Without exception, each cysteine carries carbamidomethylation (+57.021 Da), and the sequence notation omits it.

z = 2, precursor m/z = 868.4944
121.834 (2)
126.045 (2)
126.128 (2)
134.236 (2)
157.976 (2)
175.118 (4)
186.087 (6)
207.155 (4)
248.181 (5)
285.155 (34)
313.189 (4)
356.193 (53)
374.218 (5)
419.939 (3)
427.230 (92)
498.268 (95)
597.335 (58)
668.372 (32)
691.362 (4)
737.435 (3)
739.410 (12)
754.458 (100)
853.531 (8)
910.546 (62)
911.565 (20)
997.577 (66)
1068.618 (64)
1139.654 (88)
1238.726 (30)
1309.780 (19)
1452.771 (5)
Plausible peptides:
1. (carb)-AAVAAAVAASGVPALVQAR (0.90)
Chemical formula: C75H130N24O23; Calculated mass: 1734.9741 Da; Backbone bonds with an ion: 13 of 18; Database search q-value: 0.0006; Residues whose order the peaks leave open: A1-A2, P13-V16, Q17-A18
Assigned peaks: y1 at 175.118, b2 at 186.087, b3 at 285.155, int. AVAA at 313.189, b4 at 356.193, y3 at 374.218, b5 at 427.230, b6 at 498.268, b7 at 597.335, b8 at 668.372, y7-NH3 at 737.435, b9 at 739.410, y7 at 754.458, y8 at 853.531, y9 at 910.546, y10 at 997.577, y11 at 1068.618, y12 at 1139.654, y13 at 1238.726

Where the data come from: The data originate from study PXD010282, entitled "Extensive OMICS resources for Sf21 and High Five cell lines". Species listed for the study: Spodoptera frugiperda and Trichoplusia ni. Conditions of this sample: strain: High Five; material: cells; extract: tryptic peptides, high pH reversed-phase prefractionated; method: MaxQuant Andromeda peak list, HCD FTMS. Proteolytic enzyme: trypsin. Fragment m/z values are singly charged equivalents where a charge could be assigned, and as recorded otherwise.